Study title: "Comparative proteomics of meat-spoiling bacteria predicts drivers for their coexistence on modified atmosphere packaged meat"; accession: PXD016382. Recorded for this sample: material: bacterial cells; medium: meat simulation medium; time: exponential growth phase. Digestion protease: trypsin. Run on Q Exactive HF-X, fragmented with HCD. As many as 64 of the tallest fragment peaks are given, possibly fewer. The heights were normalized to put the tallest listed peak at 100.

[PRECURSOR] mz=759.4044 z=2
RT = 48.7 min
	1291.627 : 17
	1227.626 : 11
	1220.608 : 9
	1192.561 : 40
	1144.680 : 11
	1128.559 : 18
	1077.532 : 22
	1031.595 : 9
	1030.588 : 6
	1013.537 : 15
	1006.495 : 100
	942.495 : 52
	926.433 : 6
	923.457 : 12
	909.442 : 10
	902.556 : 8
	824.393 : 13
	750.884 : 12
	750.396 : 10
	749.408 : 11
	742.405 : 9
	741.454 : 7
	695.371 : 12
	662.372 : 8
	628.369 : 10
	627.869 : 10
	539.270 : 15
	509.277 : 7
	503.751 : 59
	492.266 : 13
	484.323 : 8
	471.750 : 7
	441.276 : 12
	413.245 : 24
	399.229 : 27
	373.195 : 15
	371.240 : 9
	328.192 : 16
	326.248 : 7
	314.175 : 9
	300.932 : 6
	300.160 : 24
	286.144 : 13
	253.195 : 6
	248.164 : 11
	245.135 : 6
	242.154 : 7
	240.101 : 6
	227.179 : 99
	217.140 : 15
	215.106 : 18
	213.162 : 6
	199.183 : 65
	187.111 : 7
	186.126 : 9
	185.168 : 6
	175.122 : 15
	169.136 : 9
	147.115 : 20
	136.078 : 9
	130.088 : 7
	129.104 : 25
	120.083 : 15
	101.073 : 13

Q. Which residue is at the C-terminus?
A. Arginine [R].

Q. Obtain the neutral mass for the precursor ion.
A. 1516.794 Da = 2 × (m/z − 1.00728).

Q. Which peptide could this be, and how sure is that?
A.
1. ILVDAPC(+57.02)SGLGLM(+15.99)R [99%]

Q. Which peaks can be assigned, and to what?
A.
  175.12 y1
  185.17 internal-LV-28
  187.11 internal-VD-28
  199.18 a2
  213.16 internal-LV
  215.11 internal-VD
  227.18 b2
  286.14 internal-VDA
  326.25 b3
  328.19 internal-LVD
  399.23 internal-LVDA
  441.28 b4
  471.75 y9-64^2
  492.27 y4
  503.75 y9^2
  539.27 y10^2
  662.37 y6
  749.41 y7
  750.40 prec-18^2
  750.88 prec-17^2
  909.44 y8
  942.50 y9-64
  1006.50 y9
  1013.54 y10-64
  1077.53 y10
  1128.56 y11-64
  1192.56 y11
  1227.63 y12-64
  1291.63 y12

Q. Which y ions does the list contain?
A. y1, y4, y6, y7, y8, y9, y10, y11 and y12.